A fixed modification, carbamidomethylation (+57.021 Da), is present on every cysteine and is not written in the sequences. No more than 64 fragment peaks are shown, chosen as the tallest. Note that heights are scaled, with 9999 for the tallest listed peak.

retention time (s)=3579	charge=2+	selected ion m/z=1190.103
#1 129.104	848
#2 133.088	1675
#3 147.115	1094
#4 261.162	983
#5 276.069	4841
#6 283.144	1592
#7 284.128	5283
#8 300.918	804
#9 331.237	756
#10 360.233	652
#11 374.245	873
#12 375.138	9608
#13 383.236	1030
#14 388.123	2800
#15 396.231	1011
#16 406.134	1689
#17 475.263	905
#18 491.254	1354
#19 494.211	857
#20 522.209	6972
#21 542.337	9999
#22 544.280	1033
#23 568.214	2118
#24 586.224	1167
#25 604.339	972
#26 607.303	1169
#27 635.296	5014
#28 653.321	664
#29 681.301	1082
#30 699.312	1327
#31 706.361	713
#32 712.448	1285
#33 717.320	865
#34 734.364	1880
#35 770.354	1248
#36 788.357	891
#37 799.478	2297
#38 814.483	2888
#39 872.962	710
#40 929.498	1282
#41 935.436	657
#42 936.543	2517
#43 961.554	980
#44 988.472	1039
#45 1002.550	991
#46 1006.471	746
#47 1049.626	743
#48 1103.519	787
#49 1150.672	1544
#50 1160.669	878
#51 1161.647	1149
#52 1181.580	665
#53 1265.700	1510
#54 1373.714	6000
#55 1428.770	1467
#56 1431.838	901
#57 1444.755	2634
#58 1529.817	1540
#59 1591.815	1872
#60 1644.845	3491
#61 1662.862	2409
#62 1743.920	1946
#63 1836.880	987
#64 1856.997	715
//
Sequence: EEM(+15.99)PTIAFAPDAEFPIINTEK [90%]
Calculated mass: 2378.1352 Da
Intensity explained: 36%
Bond coverage: 11 of 20
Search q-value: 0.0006
Neutral mass: 2378.191 Da
Assignments: y1-H2O (129.104), y1 (147.115), internal APD (284.128), internal PTIA (383.236), b3-H2O (388.123), b3 (406.134), y4 (491.254), b5-H2O (586.224), y5 (604.339), b6-CH4SO (653.321), b6-H2O (699.312), b6 (717.320), b7-H2O (770.354), b7 (788.357), y7 (814.483), b8 (935.436), y8 (961.554), b9 (1006.471), b10 (1103.519), p-NH3++ (1181.580), y12 (1373.714), y13 (1444.755), y14 (1591.815), y15-H2O (1644.845), y15 (1662.862)
Probable second peptide in the scan: DCVFLVDTYDTLHSGIPNAIK, charge 2, m/z 1189.61; its peaks: b2 (276.069), y3 (331.237), b3 (375.138), b4 (522.209), y5 (542.337), b5 (635.296), y7 (712.448), b6 (734.364), y8 (799.478), y9 (936.543), y10 (1049.626), y11 (1150.672), y12 (1265.700), y13 (1428.770), y14 (1529.817), y16 (1743.920), b16 (1836.880), y17 (1856.997)

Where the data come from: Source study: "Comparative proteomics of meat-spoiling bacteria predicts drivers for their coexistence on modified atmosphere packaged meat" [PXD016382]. The protease used was trypsin. The measurements used Q Exactive HF-X as the mass spectrometer and HCD for fragmentation.